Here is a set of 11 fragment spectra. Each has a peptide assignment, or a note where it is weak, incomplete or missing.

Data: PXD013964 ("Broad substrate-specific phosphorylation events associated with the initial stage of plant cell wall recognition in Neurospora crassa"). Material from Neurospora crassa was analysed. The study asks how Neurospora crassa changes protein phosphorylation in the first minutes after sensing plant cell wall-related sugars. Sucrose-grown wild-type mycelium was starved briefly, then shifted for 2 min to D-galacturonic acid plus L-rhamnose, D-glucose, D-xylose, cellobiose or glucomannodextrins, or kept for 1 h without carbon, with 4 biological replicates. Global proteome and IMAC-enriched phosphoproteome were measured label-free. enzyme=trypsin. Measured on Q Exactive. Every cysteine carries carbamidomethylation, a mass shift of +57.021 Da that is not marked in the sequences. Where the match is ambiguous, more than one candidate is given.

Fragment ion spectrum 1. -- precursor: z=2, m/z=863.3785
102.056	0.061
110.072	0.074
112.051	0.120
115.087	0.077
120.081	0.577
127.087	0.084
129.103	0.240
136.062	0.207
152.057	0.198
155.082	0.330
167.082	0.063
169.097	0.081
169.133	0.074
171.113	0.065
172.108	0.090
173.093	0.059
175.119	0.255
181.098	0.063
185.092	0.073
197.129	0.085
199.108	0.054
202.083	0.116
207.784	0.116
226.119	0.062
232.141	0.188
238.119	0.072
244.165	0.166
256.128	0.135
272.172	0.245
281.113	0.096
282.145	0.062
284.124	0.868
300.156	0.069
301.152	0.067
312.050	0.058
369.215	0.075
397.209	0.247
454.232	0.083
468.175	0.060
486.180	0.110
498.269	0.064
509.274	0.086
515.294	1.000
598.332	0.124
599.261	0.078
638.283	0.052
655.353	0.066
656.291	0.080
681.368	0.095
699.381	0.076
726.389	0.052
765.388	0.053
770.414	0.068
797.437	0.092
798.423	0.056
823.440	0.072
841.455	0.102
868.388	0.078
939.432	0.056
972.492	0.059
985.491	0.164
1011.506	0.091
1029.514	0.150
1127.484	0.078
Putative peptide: SDPGELGMAATT[+79.9663]PSVGR (98%)
Ion assignments: y5 at 515.29, int. PGE at 284.12, y1 at 175.12, int. PGEL at 397.21, y2 at 232.14, y11-H3PO4 at 1029.51, y6-H3PO4 at 598.33, b5 at 486.18, y9-H3PO4 at 841.46, int. PGELG at 454.23, b7 at 656.29, y8 at 868.39, b6 at 599.26, y11 at 1127.48, y7-H3PO4 at 699.38, int. GEL at 300.16, y8-H3PO4 at 770.41, y5-NH3 at 498.27, int. GEL-H2O at 282.15, immonium E at 102.06, b5-H2O at 468.18, y10-H3PO4 at 972.49, y9 at 939.43, b7-H2O at 638.28

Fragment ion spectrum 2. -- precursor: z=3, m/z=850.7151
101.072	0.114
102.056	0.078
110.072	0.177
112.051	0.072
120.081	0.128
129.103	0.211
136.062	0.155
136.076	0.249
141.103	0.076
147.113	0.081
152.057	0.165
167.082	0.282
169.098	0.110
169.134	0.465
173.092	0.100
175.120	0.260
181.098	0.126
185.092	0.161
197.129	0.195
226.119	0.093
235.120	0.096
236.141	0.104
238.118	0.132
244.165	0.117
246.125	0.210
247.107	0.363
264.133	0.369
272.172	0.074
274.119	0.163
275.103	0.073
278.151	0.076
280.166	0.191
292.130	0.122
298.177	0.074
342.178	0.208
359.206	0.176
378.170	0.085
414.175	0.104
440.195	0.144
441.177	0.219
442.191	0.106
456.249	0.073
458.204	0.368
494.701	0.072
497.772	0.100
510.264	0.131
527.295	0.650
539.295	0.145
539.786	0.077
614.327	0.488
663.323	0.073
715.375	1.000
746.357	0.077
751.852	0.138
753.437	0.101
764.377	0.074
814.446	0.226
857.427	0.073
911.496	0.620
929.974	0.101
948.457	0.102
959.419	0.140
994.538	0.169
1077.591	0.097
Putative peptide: QYTT[+79.9663]PPHTFTTTT[+79.9663]PVTSPAPSR selected as M+2 (45%); or QYT[+79.9663]TPPHTFTTTT[+79.9663]PVTSPAPSR selected as M+2 (15%); or QYTT[+79.9663]PPHT[+79.9663]FTTTTPVTSPAPSR selected as M+2 (5%); or none of these (35%)
The fragments leave the site open.
Ion assignments, assuming the first: y7 at 715.38, y5 at 527.30, y9 at 911.50, y6 at 614.33, int. PV-CO at 169.13, a2 at 264.13, int. SP-H2O at 167.08, y1 at 175.12, immonium Y at 136.08, y8 at 814.45, y3-NH3 at 342.18, int. PV at 197.13, int. PVT-H2O at 280.17, immonium H at 110.07, y3 at 359.21, y10-H3PO4 at 994.54, b2-H2O at 274.12, int. SP at 185.09, y5-NH3 at 510.26, immonium F at 120.08, b2 at 292.13, a1 at 101.07, int. PA at 169.10, y10-H3PO4²⁺ at 497.77, int. PH at 235.12, int. PA-CO at 141.10, int. PVT at 298.18, b2-NH3 at 275.10, y9²⁺ at 456.25, b8-H2O²⁺ at 494.70

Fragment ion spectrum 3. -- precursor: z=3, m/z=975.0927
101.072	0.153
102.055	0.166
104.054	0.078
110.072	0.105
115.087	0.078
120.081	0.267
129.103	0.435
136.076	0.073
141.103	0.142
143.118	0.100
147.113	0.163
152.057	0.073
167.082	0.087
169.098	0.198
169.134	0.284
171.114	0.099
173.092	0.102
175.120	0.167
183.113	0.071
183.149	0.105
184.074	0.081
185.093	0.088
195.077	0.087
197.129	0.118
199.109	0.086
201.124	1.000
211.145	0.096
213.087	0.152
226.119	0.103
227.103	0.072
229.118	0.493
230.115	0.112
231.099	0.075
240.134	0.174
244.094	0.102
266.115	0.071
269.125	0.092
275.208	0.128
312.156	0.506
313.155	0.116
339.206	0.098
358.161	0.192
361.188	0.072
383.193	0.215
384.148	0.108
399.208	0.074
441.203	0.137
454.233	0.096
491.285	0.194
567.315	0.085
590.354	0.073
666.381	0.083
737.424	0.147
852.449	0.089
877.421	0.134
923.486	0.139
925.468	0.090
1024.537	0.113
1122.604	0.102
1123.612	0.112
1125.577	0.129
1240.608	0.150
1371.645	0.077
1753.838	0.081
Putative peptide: DLETAS[+79.9663]AQDSAPVDAMDTTADFVSEKK selected as M+1 (50%); or DLETASAQDS[+79.9663]APVDAMDTTADFVSEKK selected as M+1 (25%); or DLET[+79.9663]ASAQDSAPVDAMDTTADFVSEKK selected as M+1 (20%)
The fragments leave the site open.
Ion assignments, assuming the first: a2 at 201.12, int. PVD at 312.16, b2 at 229.12, y1-H2O at 129.10, immonium F at 120.08, int. APVD at 383.19, y4 at 491.29, b3 at 358.16, immonium E at 102.06, y1 at 147.11, immonium Q at 101.07, y11 at 1240.61, y6 at 737.42, y8 at 923.49, b4-H2O at 441.20, y16²⁺ at 877.42, y10 at 1125.58, y2 at 275.21, y9 at 1024.54, y7 at 852.45, y16 at 1753.84, immonium M at 104.05, y12 at 1371.65, y5 at 590.35

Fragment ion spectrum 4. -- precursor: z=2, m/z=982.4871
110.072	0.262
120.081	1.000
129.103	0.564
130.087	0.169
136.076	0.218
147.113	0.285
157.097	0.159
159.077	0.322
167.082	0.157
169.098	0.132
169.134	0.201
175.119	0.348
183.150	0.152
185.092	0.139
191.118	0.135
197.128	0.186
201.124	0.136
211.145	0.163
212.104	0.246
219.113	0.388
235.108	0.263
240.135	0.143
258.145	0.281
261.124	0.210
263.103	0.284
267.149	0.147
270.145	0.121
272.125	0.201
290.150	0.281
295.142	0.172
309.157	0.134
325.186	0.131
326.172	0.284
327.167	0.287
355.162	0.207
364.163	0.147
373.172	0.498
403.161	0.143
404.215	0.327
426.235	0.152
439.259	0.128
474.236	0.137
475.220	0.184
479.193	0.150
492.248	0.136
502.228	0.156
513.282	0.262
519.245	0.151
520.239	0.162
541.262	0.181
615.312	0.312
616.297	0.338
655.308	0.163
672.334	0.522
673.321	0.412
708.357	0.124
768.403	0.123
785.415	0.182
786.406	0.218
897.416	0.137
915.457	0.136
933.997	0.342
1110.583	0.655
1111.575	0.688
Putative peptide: TGVDFFSVPVELGPN[+0.9840]GAEK (95%)
Ion assignments: immonium F at 120.08, y11 at 1111.58, y1-H2O at 129.10, b4 at 373.17, y7 at 673.32, y6 at 616.30, y4 at 404.22, b2 at 159.08, y1 at 147.11, int. PVE at 326.17, b3 at 258.15, y8 at 786.41, b4-H2O at 355.16, int. GVD at 272.13, y1-NH3 at 130.09, y7-H2O at 655.31, b5 at 520.24, b5-H2O at 502.23, y5 at 519.25, b3-H2O at 240.14, y9-H2O at 897.42, a5 at 492.25, y9 at 915.46, int. PVEL at 439.26, y8-H2O at 768.40

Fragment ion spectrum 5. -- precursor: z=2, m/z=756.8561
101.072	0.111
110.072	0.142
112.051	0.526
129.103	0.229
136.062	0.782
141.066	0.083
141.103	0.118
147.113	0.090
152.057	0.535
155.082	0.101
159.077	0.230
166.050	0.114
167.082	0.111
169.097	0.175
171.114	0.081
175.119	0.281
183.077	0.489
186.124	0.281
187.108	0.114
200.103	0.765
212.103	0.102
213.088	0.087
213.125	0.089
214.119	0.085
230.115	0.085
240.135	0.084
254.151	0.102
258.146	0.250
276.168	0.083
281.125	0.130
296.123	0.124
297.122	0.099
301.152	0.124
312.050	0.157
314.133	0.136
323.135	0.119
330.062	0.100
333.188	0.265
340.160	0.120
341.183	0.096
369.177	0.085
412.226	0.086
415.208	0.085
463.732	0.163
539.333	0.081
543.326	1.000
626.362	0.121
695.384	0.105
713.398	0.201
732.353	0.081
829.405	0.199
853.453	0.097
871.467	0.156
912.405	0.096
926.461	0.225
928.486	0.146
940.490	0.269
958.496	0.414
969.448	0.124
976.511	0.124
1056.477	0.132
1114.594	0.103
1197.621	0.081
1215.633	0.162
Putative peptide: AQTGVSGTST[+79.9663]PIGTR (95%)
Ion assignments: y5 at 543.33, b2 at 200.10, b2-NH3 at 183.08, y10-H3PO4 at 958.50, y1 at 175.12, y3 at 333.19, int. TGV at 258.15, y7-H3PO4 at 713.40, y13-H3PO4 at 1215.63, y9-H3PO4 at 871.47, y10 at 1056.48, y9 at 969.45, b3 at 301.15, y6-H3PO4 at 626.36, b4-H2O at 340.16, immonium Q at 101.07, y12-H3PO4 at 1114.59, y8 at 912.41, int. TGV-H2O at 240.14, y2 at 276.17

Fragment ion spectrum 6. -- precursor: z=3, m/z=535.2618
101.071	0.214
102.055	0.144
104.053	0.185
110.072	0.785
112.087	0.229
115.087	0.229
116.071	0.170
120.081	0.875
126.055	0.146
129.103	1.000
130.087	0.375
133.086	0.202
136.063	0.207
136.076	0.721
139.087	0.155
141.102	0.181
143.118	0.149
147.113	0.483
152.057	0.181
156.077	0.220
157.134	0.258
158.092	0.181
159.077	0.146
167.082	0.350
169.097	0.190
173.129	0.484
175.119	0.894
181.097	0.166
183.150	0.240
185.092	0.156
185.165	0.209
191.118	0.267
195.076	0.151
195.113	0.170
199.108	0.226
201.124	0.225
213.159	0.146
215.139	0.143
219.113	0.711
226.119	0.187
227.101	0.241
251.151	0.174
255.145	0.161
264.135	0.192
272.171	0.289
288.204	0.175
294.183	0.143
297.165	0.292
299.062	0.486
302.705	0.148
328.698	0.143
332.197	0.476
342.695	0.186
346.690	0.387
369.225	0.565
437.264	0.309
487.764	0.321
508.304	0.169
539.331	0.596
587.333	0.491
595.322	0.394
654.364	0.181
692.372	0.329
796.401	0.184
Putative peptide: LARYT[+79.9663]PEPPEPPR selected as M+1 (98%)
Ion assignments: y1 at 175.12, immonium Y at 136.08, y3 at 369.23, b5-H3PO4 at 587.33, y5 at 595.32, y6²⁺ at 346.69, y6 at 692.37, y2 at 272.17, a2 at 157.13, immonium R-NH3 at 112.09, b6-H3PO4²⁺ at 342.70, y1-NH3 at 158.09, y2-NH3 at 255.15, immonium E at 102.06

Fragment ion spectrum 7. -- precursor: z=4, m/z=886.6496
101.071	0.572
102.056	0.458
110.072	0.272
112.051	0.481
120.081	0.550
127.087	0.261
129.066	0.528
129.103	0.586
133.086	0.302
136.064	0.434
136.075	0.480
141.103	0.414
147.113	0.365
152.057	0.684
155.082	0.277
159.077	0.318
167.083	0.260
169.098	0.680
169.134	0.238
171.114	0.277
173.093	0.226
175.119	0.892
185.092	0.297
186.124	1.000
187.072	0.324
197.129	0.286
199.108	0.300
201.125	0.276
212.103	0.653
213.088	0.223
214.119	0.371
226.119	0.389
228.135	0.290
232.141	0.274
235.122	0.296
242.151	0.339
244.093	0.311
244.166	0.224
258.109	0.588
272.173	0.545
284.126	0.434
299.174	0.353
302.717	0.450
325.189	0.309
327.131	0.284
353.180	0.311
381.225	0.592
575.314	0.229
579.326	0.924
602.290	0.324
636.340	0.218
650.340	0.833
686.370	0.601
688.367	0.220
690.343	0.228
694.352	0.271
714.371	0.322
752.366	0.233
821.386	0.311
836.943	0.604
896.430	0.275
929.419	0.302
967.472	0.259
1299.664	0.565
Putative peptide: ASPNLGIGS[+79.9663]VTGDGAQDQDAAALNN[+0.9840]GTAAMDPTPHK (20%); or ASPNLGIGS[+79.9663]VTGDGAQDQDAAALNNGTAAMDPTPHK selected as M+1 (10%); or ASPN[+0.9840]LGIGS[+79.9663]VTGDGAQDQDAAALNNGTAAMDPTPHK (10%); or ASPNLGIGSVT[+79.9663]GDGAQDQDAAALNNGTAAMDPTPHK selected as M+1 (5%); or none of these (55%)
Ion assignments, assuming the first: y5 at 579.33, y3 at 381.23, y1-H2O at 129.10, immonium Q at 101.07, y1 at 147.11, b2 at 159.08, a3 at 228.14, y8 at 896.43, immonium H at 110.07, y6 at 694.35, y9 at 967.47, b7-NH3 at 636.34

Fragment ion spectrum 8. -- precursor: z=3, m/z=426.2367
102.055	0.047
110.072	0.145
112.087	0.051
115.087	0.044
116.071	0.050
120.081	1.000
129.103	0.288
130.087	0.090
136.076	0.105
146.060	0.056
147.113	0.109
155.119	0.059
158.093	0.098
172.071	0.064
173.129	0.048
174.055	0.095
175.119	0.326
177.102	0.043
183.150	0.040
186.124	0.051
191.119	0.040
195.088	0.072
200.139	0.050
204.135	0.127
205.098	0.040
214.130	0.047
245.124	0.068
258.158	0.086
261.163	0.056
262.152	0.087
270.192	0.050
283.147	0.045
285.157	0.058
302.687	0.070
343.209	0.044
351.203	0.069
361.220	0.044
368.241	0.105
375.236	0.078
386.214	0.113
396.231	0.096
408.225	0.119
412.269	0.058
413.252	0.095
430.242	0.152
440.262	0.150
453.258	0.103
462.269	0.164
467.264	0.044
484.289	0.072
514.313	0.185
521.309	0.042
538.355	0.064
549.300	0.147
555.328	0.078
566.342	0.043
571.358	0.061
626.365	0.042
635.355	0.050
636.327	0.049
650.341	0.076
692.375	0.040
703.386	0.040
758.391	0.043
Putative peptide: KGNLAAATSSLSR selected as M+1 (90%)
Ion assignments: y1 at 175.12, y4 at 462.27, y5 at 549.30, y1-NH3 at 158.09, b4 at 413.25, y2 at 262.15, b6 at 555.33, y3 at 375.24, b5 at 484.29, y2-NH3 at 245.12, int. GNL at 285.16, b2 at 186.12, immonium R-NH3 at 112.09, b5-NH3 at 467.26, b7 at 626.37

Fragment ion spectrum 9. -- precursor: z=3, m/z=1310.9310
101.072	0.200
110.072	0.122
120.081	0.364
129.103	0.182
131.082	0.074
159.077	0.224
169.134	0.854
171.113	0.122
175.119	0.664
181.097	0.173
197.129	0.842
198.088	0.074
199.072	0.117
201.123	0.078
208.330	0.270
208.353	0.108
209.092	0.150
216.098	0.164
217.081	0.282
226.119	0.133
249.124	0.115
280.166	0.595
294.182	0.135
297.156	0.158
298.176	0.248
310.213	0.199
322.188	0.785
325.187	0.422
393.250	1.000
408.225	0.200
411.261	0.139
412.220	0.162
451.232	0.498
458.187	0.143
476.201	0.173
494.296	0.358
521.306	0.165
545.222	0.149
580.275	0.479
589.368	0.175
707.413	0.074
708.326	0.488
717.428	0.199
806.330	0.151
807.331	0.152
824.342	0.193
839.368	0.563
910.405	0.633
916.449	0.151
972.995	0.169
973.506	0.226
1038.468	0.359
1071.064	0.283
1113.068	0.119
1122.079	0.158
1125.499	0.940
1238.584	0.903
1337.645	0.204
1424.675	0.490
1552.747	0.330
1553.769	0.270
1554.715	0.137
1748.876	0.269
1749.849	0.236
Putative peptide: SATDTSNFDSEFTSVTPVLT[+79.9663]PVQSVLSQAMQEEFR selected as M+2 (98%)
Ion assignments: y9 at 1125.50, y10 at 1238.58, int. PV-CO at 169.13, int. PV at 197.13, y2 at 322.19, y1 at 175.12, y7 at 910.41, int. VTP-H2O at 280.17, y6 at 839.37, y3 at 451.23, y12 at 1424.68, y5 at 708.33, y4 at 580.28, int. PVQ at 325.19, immonium F at 120.08, y8 at 1038.47, y13 at 1552.75, y19-H3PO4²⁺ at 1071.06, int. TD at 217.08, y15 at 1748.88, int. VTP at 298.18, b2 at 159.08, y11 at 1337.65, immonium Q at 101.07, int. PVL at 310.21, b8 at 824.34, b5 at 476.20, y17-H3PO4²⁺ at 973.00, int. QS at 216.10, int. PVQS at 412.22, b8-NH3 at 807.33, y16-H3PO4²⁺ at 916.45, b8-H2O at 806.33, b6-H2O at 545.22, b5-H2O at 458.19, int. TPVL at 411.26, y3²⁺ at 226.12, int. TD-H2O at 199.07, int. FT at 249.12, int. VT at 201.12, int. QS-H2O at 198.09, a2 at 131.08

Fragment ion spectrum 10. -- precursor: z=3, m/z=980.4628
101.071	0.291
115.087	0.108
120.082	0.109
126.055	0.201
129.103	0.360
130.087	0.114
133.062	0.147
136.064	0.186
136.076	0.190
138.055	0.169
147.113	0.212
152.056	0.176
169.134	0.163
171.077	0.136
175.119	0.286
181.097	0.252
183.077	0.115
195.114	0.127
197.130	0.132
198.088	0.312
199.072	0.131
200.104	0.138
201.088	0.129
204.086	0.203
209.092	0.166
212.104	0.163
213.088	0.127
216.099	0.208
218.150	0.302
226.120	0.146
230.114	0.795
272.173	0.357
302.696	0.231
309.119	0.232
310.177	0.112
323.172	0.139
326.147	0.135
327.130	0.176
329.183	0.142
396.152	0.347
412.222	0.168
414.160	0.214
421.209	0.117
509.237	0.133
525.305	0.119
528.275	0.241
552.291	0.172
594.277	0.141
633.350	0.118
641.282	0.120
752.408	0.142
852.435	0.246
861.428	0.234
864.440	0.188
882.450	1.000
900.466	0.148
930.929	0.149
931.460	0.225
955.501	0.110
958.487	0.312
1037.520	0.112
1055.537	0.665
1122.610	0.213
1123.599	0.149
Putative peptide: QSQSIDGVQLRT[+79.9663]PNPT[+79.9663]PPPGLSSSDAK selected as M+2 (55%); or QSQS[+79.9663]IDGVQLRT[+79.9663]PNPTPPPGLSSSDAK selected as M+2 (20%); or QSQS[+79.9663]IDGVQLRTPNPT[+79.9663]PPPGLSSSDAK selected as M+2 (15%); or none of these (10%)
The fragments leave the site open.
Ion assignments, assuming the first: y11 at 1055.54, y1-H2O at 129.10, y10 at 958.49, b2-H2O at 198.09, y2 at 218.15, a1 at 101.07, y11²⁺ at 528.28, y9 at 861.43, b4-NH3 at 414.16, y1 at 147.11, b2 at 216.10, b3-NH3 at 327.13, int. QSI at 329.18, y6 at 594.28, b3-H2O at 326.15, b2-NH3 at 199.07, b6-H2O at 641.28, y1-NH3 at 130.09, y11-H2O at 1037.52

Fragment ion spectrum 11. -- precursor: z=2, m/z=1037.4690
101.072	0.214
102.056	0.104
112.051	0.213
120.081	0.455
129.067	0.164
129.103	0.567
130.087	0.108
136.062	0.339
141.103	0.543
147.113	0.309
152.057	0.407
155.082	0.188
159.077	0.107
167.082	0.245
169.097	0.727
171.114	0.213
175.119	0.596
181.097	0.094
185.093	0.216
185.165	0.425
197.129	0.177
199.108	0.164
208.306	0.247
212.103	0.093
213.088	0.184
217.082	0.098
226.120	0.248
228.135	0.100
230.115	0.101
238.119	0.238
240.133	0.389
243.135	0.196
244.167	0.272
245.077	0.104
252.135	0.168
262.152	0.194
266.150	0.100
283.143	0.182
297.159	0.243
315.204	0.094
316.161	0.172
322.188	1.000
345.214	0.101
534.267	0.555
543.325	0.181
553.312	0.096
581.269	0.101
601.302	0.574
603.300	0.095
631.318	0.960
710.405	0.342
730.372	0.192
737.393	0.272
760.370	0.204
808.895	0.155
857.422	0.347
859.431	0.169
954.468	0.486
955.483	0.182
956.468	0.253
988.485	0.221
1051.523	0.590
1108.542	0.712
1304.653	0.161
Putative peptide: LNSSAES[+79.9663]PVGPPPPEPDFR selected as M+1 (85%); or LNSS[+79.9663]AESPVGPPPPEPDFR selected as M+1 (10%); or LNS[+79.9663]SAESPVGPPPPEPDFR selected as M+1 (5%)
The fragments leave the site open.
Ion assignments, assuming the first: y2 at 322.19, y10 at 1108.54, y1 at 175.12, y9 at 1051.52, y4 at 534.27, y8 at 954.47, immonium F at 120.08, y7 at 857.42, b3-H2O at 297.16, y6 at 760.37, int. GPP at 252.14, y12 at 1304.65, immonium E at 102.06, b2 at 228.14